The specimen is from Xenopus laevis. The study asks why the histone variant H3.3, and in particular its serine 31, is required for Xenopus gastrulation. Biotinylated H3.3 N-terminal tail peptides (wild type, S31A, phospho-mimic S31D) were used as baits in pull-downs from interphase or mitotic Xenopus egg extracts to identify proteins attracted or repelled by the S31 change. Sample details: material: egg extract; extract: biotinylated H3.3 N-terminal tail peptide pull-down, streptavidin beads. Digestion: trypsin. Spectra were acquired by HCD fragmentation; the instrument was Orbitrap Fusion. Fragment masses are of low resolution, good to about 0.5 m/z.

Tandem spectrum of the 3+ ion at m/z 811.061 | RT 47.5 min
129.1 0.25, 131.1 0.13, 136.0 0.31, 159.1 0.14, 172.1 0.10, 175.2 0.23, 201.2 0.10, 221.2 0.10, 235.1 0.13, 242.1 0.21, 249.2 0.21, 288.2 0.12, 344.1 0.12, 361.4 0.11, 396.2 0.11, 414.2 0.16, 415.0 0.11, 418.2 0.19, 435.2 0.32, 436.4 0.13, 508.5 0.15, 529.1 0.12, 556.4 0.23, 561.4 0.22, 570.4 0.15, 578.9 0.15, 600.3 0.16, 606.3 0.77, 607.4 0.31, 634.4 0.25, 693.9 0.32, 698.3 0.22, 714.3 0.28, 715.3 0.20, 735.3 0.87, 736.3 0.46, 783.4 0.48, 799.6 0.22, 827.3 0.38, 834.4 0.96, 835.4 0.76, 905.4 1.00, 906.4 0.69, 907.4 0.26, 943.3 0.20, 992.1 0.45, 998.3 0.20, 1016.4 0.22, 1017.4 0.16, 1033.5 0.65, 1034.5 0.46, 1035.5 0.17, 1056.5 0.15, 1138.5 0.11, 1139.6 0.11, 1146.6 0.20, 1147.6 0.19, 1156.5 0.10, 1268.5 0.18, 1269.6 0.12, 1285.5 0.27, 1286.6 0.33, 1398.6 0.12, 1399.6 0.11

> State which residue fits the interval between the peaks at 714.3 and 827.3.
The separation is 113.0, consistent with leucine or isoleucine (L/I) at residue mass 113.1.

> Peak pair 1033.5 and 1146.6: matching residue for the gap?
With a residue mass of 113.1, leucine or isoleucine (L/I) matches the gap of 113.1.

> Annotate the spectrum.
175.2: y(1); 435.2: y(3); 606.3: y(5); 735.3: y(6); 834.4: y(7); 905.4: y(8); 1033.5: y(9); 1146.6: y(10); 414.2: b(3); 529.1: b(4); 600.3: b(5); 714.3: b(6); 827.3: b(7); 1156.5: b(11); 578.9: b(11)^2; 1285.5: b(12); 1398.6: b(13); 799.6: b(15)^2; 396.2: b(3)-H2O; 1138.5: b(11)-H2O; 1268.5: b(12)-NH3; 634.4: b(12)-H2O^2; 249.2: a(2); 418.2: y(3)-NH3 or y(7)^2; 136.0: Imm-Y; 436.4: y(3) 13C; 607.4: y(5) 13C; 736.3: y(6) 13C; 906.4: y(8) 13C; 1034.5: y(9) 13C; 1269.6: b(12)-NH3 13C; 1399.6: b(13) 13C

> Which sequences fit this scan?
LYHDANINGGTELQAVEGNPYR - 0.99

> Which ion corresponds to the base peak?
The annotation at m/z 905.4 is y(8), which stands for the last 8 residues (AVEGNPYR), charge 1+.

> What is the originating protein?
Nuclear pore complex protein (nup107.S, A0A8J0UTW4), residues 465 to 486; it is shared, with other genes numbering 1.

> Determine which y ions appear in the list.
y1, y3, y5, y6, y7, y8, y9 and y10.